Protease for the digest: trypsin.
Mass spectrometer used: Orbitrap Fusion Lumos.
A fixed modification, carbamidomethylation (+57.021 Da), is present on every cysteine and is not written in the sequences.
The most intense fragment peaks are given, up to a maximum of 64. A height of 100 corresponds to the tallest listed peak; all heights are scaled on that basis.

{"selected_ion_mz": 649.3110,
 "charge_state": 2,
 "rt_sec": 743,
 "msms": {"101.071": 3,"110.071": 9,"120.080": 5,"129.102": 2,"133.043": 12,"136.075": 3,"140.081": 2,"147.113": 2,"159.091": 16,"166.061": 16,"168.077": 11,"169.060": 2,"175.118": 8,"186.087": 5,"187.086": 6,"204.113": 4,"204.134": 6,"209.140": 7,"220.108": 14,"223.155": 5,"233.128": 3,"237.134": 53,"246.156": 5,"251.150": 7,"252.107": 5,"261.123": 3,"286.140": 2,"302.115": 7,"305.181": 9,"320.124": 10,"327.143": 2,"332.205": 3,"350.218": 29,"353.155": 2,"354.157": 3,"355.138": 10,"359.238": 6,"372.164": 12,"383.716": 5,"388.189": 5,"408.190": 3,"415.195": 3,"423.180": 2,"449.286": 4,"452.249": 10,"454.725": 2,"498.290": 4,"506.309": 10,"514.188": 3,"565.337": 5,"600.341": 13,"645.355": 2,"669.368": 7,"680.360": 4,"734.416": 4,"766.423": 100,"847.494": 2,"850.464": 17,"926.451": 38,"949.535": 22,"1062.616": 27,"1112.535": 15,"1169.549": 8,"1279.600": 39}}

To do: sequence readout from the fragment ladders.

The precursor ion at m/z 649.3110 carries charge 2+, so its neutral mass is 1296.607 Da.

y fragments, read from the C-terminus, starting with one water and one proton (19.018):
y1 175.118: +156.100 = R
y2 246.156: +71.038 = A
y3 359.238: +113.082 = L/I
y4 506.309: +147.071 = F
y5 669.368: +163.059 = Y
y6 766.423: +97.055 = P
y7 926.451: +160.028 = C(+57.02)
y8 1112.535: +186.084 = W
y9 1169.549: +57.014 = G
What remains between the final y ion and the whole peptide (MH+)? 128.07 = Q

b fragments, read from the N-terminus, starting with one proton (1.007):
b2 186.087: +185.080 = possibly A + N, or G + Q (order not shown)
b3 372.164: +186.077 = W

Assigned peptide QGWCPYFLAR, theoretical mass 1296.607 Da. The steps do not tell L from I, so the letters chosen there are not shown by the ladders.

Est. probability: 99%
Annotated peaks: a1 (101.071) | imm. F (120.080) | imm. C(cam) (133.043) | imm. Y (136.075) | imm. W (159.091) | b2-18 (168.077) | b2-17 (169.060) | y1 (175.118) | b2 (186.087) | PY-28 internal (233.128) | y2 (246.156) | PY internal (261.123) | b3-18 (354.157) | b3-17 (355.138) | y3 (359.238) | b3 (372.164) | y6^2 (383.716) | PYF internal (408.190) | y4 (506.309) | b4-18 (514.188) | y5 (669.368) | y6 (766.423) | y7 (926.451) | y8 (1112.535) | y9 (1169.549)